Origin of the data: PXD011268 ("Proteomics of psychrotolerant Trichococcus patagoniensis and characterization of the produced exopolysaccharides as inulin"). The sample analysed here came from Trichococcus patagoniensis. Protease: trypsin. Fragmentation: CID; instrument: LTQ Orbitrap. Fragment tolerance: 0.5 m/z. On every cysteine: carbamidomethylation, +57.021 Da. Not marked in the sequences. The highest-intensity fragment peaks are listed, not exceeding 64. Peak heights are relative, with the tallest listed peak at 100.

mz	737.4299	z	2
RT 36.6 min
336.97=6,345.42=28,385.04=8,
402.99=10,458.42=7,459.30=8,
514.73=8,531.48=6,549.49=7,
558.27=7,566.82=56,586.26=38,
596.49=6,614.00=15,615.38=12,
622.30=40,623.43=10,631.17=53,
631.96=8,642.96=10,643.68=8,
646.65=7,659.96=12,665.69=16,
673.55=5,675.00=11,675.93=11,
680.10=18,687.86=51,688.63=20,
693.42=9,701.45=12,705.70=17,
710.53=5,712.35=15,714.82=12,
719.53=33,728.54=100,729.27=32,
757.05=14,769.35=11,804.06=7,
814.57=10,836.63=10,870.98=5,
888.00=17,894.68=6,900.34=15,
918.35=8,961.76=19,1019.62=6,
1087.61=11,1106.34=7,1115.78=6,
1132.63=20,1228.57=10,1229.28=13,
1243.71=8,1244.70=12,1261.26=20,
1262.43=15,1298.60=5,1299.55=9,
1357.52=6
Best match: VLENGFIDKIVAR, almost certain
Elemental formula: C67H112N18O19; Intensity explained: 46%; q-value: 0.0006; Protein match: Acetyl-coenzyme A carboxylase carboxyl transferase subunit beta (accD, A0A2T5IKG7); Residues: 255-267; Observed mass: 1472.845 Da; Residues whose order the peaks leave open: N4-G5, I10-V11
Marked peaks:
- y4, 458.42
- y10++, 566.82
- y5, 586.26
- y11-H2O++, 622.30
- y11++, 631.17
- y12++, 687.86
- y6, 701.45
- p-H2O++, 728.54
- p-NH3++, 729.27
- y7, 814.57
- y8, 961.76
- y10, 1132.63
- b11, 1228.57
- y11-H2O, 1243.71
- b12, 1299.55